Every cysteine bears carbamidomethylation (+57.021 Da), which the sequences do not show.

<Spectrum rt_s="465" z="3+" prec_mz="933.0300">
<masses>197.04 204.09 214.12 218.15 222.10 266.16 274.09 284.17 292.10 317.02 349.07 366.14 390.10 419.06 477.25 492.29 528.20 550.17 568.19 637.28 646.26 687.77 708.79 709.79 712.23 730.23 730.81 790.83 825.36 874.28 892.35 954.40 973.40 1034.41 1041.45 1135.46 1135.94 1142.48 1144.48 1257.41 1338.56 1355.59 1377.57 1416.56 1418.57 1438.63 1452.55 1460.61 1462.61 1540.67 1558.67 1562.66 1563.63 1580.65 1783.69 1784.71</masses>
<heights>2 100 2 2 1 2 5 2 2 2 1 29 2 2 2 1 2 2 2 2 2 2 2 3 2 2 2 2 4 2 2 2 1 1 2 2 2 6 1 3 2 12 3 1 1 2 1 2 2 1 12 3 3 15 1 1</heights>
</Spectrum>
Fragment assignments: nothing assigned
Plausible peptides: unassigned

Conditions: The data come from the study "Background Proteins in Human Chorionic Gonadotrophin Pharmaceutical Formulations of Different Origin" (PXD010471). Sample organism: Homo sapiens. Digest: trypsin. Peptides were fragmented with HCD and the spectra were recorded on Q Exactive.